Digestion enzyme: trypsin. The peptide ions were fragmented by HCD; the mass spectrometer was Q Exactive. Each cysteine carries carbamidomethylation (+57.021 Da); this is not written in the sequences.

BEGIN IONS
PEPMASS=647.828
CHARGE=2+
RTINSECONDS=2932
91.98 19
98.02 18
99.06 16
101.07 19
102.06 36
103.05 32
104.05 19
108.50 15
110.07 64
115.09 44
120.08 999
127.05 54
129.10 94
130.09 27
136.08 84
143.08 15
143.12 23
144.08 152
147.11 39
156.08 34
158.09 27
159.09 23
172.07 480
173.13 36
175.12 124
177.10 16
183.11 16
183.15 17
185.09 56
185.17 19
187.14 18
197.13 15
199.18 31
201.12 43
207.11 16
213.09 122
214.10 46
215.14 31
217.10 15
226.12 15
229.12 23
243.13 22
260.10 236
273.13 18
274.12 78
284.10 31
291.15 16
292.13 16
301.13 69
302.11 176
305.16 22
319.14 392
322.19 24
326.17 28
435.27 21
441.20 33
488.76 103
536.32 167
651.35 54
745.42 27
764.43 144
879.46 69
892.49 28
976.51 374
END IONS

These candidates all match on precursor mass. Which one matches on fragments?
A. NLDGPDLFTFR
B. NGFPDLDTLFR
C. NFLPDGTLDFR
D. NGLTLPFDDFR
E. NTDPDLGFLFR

NGFPDLDTLFR (B).

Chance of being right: 0.99
Fragment assignments:
  120.08 imm. F
  172.07 b2
  319.14 b3
  976.51 y8
  302.11 b3-NH3
  536.32 y4
  144.08 a2
  764.43 y6
  175.12 y1
  213.09 int(PD)
  488.76 y8²⁺
  879.46 y7
  301.13 b3-H2O
  185.09 int(PD-CO)
  651.35 y5
  201.12 int(DL-CO)
  441.20 int(PDLD)
  215.14 int(TL)
  326.17 int(PDL)
  158.09 y1-NH3
  322.19 y2
  229.12 int(DL)
  305.16 y2-NH3
  435.27 y3
  187.14 int(TL-CO)
  291.15 a3
  197.13 int(TL-H2O)